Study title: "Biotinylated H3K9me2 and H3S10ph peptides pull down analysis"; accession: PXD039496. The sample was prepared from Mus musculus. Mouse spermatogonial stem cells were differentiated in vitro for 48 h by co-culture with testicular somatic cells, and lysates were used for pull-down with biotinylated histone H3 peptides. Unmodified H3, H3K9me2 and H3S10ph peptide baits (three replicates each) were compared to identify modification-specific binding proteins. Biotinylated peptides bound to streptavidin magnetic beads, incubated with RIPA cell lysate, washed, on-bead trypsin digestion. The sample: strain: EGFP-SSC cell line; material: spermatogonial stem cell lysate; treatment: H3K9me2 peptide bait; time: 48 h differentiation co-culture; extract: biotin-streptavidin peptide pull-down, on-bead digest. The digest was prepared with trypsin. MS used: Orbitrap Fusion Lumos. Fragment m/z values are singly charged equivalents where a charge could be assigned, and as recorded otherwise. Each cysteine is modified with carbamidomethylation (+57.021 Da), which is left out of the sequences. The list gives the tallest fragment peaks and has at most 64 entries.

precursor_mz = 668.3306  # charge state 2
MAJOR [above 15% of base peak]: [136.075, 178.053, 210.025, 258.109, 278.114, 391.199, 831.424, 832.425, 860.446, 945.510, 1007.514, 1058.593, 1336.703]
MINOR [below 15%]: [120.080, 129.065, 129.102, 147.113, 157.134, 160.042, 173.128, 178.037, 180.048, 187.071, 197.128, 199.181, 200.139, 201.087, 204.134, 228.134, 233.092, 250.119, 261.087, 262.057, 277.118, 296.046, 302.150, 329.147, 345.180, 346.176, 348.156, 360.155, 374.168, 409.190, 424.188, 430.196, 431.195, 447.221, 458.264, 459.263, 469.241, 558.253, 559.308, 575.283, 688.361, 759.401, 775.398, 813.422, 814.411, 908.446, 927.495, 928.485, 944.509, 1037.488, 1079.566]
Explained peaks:
  120.080 F immonium
  129.065 b2
  129.102 y1-18
  147.113 y1
  204.134 y2
  258.109 b3
  329.147 b4
  348.156 int(EAF)
  391.199 int(AFTA)
  430.196 y4-17
  447.221 y4
  558.253 y5-17
  575.283 y5
  688.361 y6
  759.401 y7
  860.446 y8
  1007.514 y9
Leading candidate: AGEAFTALQNEGK, very high
Modified residues: none; Molecular formula: C57H90N16O21; Calculated mass: 1334.6466 Da; Backbone bonds with an ion: 10 of 12; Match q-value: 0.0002; From protein: Tip-associated protein (Nxf2, Q4ZGD8); Position in protein: 672-684; Protein's organism: Mus musculus; Neutral mass: 1334.647 Da; Order not fixed by the main ion series: A1-G2, N10-E11